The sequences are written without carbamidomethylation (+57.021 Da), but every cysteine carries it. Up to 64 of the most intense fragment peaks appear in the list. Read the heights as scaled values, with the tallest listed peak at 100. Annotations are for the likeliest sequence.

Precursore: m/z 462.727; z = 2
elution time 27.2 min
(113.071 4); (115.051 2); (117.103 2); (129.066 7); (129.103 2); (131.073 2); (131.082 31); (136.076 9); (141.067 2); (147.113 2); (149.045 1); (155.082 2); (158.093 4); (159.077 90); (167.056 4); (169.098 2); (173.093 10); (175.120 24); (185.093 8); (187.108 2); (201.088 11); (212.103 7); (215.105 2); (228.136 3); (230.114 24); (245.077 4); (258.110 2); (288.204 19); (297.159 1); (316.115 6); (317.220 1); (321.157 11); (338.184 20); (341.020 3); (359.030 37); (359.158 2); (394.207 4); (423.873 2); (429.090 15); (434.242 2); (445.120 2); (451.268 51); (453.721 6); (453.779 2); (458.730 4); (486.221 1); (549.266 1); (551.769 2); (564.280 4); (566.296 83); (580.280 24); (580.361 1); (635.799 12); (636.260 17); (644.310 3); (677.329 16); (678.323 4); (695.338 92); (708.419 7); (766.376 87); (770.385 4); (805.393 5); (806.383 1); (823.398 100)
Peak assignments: 175.120 y1 | 338.184 y2 | 451.268 y3 | 566.296 y4 | 695.338 y5 | 766.376 y6 | 823.398 y7 | 159.077 b2 | 230.114 b3 | 359.158 b4 | 158.093 y1-NH3 | 321.157 y2-NH3 | 434.242 y3-NH3 | 549.266 y4-NH3 | 677.329 y5-H2O | 805.393 y7-H2O | 141.067 b2-H2O | 212.103 b3-H2O | 131.082 a2 | 453.721 prec-H2O 2+ | 129.066 int(GA) | 173.093 int(AE-CO) | 201.088 int(AE) | 245.077 int(EN[Deamidated]) | 258.110 int(GAE) | 316.115 int(AEN[Deamidated]) | 136.076 imm Y
Possible sequences: {"TGAEN[Deamidated]LYR": "almost certain"}
Theoretical neutral mass: 923.4349 Da
Backbone bonds with an ion: 7 of 7
Source protein: Rhophilin-1 (RHPN1, Q8TCX5)

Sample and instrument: Sample organism: Homo sapiens. Proteolytic enzyme: trypsin. Fragmentation technique: HCD.